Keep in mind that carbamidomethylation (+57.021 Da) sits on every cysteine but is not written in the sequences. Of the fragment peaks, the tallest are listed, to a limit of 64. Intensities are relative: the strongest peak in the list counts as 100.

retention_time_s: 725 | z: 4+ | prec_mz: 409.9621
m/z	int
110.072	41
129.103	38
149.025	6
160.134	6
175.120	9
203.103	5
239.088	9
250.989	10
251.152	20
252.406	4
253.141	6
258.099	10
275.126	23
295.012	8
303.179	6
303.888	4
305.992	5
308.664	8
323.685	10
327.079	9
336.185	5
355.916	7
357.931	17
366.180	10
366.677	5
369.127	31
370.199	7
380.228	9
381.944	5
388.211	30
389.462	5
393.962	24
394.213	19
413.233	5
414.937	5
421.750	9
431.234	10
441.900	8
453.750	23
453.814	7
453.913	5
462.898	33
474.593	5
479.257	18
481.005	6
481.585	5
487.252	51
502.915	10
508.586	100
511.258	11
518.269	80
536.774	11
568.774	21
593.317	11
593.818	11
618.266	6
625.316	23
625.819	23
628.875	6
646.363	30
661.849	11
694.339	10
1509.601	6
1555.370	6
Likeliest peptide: IHHLDDM(ox)LKSQQR [99%]
Share of listed intensity explained: 65%; Backbone bonds with an ion: 12 of 12; Taxon: Homo sapiens; Neutral mass: 1635.819 Da; Order not shown by the fragments: none
What each peak is: 110.072 (immonium H); 175.120 (y(1)); 251.152 (b(2)); 275.126 (int(HH)); 303.179 (y(2)); 308.664 (b(5)^2+); 323.685 (y(5)^2+); 366.180 (b(6)^2+); 370.199 (b(3)-18); 380.228 (y(6)^2+); 388.211 (b(3)); 393.962 (precursor-64^4+); 394.213 (precursor-64^4+ 13C); 421.750 (y(7)-64^2+); 431.234 (y(3)); 453.750 (y(7)^2+); 462.898 (y(11)^3+); 479.257 (y(8)-64^2+); 508.586 (y(12)^3+); 511.258 (y(8)^2+); 518.269 (y(4)); 536.774 (y(9)-64^2+); 568.774 (y(9)^2+); 593.317 (y(10)-64^2+); 593.818 (y(10)-64^2+ 13C); 625.316 (y(10)^2+); 625.819 (y(10)^2+ 13C); 646.363 (y(5))

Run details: This one is from Homo sapiens. Proteolysis was carried out with trypsin. Peptide fragmentation: HCD.